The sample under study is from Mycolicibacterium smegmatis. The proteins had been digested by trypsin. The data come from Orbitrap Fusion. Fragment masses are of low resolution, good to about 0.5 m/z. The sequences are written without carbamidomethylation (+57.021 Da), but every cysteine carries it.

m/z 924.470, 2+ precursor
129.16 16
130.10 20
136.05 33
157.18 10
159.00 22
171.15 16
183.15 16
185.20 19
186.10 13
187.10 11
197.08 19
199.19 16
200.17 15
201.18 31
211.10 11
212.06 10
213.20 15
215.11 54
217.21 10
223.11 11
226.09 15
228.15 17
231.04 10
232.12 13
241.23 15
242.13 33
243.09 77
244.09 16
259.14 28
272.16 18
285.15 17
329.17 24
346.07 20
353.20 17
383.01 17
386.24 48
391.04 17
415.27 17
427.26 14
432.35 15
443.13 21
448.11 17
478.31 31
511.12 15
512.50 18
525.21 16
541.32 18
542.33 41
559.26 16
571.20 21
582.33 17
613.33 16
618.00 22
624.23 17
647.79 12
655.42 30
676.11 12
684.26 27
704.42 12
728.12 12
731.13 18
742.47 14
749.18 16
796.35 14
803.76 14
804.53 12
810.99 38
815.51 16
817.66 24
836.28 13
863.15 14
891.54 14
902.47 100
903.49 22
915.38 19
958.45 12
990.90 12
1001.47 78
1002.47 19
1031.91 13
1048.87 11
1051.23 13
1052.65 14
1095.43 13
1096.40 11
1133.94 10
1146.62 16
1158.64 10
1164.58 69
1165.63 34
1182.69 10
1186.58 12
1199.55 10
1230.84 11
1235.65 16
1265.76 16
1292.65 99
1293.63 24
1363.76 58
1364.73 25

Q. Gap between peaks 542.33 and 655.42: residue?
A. Measured gap 113.09 versus residue mass 113.08: a match to leucine or isoleucine (L/I).

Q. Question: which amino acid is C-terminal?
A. Arginine, R.

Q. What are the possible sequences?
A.
#1 LEELAGAYVSCIGVGPGR (confident, 99%)

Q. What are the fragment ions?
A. [(136.05, "immonium Y"), (215.11, "a(2)"), (232.12, "y(2)"), (243.09, "b(2)"), (329.17, "y(3)"), (386.24, "y(4)"), (542.33, "y(6)"), (613.33, "b(6)"), (655.42, "y(7)"), (684.26, "b(7)"), (815.51, "y(8)"), (902.47, "y(9)"), (903.49, "y(9)+i"), (1001.47, "y(10)"), (1002.47, "y(10)+i"), (1146.62, "y(11)-H2O"), (1164.58, "y(11)"), (1165.63, "y(11)+i"), (1235.65, "y(12)"), (1292.65, "y(13)"), (1293.63, "y(13)+i"), (1363.76, "y(14)"), (1364.73, "y(14)+i")]

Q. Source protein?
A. Adenylosuccinate synthetase (purA, A0QQH7), residues 401 to 418.

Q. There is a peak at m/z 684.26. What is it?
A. At m/z 684.26: b(7), corresponding to the first 7 residues (LEELAGA), charge 1+.